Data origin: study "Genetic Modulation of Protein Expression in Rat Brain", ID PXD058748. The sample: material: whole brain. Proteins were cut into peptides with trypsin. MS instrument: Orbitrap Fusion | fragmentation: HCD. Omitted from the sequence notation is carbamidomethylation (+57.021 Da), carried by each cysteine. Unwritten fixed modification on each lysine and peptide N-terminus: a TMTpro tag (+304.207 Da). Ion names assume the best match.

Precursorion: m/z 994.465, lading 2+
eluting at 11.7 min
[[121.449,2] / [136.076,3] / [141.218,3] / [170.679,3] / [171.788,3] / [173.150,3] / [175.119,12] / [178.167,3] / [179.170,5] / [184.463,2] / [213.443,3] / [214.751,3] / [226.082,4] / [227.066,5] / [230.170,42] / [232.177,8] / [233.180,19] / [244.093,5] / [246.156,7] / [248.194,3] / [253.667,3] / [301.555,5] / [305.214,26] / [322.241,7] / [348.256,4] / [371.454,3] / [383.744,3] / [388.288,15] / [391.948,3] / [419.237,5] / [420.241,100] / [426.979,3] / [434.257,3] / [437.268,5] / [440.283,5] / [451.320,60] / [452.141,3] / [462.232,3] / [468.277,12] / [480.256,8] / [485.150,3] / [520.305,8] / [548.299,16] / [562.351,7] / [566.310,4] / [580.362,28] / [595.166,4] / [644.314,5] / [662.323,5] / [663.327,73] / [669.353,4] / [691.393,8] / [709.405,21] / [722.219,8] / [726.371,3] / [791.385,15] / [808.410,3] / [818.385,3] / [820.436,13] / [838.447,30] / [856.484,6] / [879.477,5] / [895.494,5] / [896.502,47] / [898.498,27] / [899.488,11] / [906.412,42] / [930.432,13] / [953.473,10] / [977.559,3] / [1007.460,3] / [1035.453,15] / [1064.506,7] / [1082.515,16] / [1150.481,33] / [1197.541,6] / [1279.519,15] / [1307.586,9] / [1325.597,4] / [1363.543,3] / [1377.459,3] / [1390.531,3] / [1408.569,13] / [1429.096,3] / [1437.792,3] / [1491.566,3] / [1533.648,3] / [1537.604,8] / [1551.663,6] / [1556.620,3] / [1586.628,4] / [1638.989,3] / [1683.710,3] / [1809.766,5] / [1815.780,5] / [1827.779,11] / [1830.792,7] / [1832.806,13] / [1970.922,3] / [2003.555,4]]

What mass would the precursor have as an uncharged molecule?
1986.915 Da [(m/z − 1.00728) × 2].

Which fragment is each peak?
451.320 (y1); 580.362 (y2); 709.405 (y3); 838.447 (y4); 953.473 (y5); 1082.515 (y6); 1197.541 (y7); 1325.597 (y8); 420.241 (b1); 548.299 (b2); 663.327 (b3); 791.385 (b4); 906.412 (b5); 1035.453 (b6); 1150.481 (b7); 1279.519 (b8); 1408.569 (b9); 1537.604 (b10); 562.351 (y2-H2O); 691.393 (y3-H2O); 820.436 (y4-H2O); 1064.506 (y6-H2O); 1307.586 (y8-H2O); 1551.663 (y10-NH3); 520.305 (a2); 1007.460 (a6); 244.093 (int QD); 305.214 (tag ion)

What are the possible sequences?
* DQDQDEDEEEK	high

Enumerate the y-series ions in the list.
y1, y2, y3, y4, y5, y6, y7 and y8.

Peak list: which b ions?
b1, b2, b3, b4, b5, b6, b7, b8, b9 and b10.

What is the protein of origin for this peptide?
General transcription factor IIF subunit 1 (Gtf2f1, Q6AY96), residues 184 to 194.

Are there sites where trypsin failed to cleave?
Missed sites: 0.